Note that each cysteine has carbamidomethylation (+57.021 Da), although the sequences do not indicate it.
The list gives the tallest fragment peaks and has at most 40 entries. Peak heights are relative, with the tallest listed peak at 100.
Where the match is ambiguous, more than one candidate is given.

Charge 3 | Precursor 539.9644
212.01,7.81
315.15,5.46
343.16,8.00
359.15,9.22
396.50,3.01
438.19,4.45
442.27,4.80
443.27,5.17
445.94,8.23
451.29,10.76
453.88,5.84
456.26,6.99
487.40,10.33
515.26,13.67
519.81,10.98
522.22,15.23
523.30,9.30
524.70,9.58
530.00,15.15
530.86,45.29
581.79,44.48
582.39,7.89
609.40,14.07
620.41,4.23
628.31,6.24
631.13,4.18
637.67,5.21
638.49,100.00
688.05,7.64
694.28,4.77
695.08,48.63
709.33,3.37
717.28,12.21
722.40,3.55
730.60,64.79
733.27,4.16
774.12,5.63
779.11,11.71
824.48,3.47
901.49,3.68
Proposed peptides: {"ASALIDR[Label:13C(6)]PAPYFER[Label:13C(6)]": "99%"}
PTMs: a heavy SILAC label on R7 and a heavy SILAC label on R14
Calculated monoisotopic mass: 1616.8713 Da
Mass error: +0.0 ppm
Share of listed intensity explained: 66%
Cleavages seen: 9 of 13
From protein: Band 4.1-like protein 3 (EPB41L3, Q9Y2J2)
Neutral mass: 1616.871 Da
Annotated peaks:
- 620.41: y4
- 717.28: y5
- 443.27: y7++
- 524.70: y8++
- 638.49: y10++
- 695.08: y11++
- 730.60: y12++
- 487.40: y12+++
- 774.12: y13++
- 343.16: b4
- 456.26: b5
- 733.27: b7
- 901.49: b9
- 451.29: b9++
- 515.26: y8-H2O++
- 212.01: b3-H2O
- 438.19: b5-H2O
- 442.27: b9-H2O++
- 315.15: a4
- 581.79: y9++ or b11++

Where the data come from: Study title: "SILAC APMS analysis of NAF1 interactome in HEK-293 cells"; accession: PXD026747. Taxon: Homo sapiens. Experimental condition: strain: Flp-In T-REx 293; material: cells; time: 3 h induction. The protease here was trypsin. The instrument in this experiment was LTQ Orbitrap Elite. Low-resolution MS/MS; allow 0.5 m/z on fragment masses.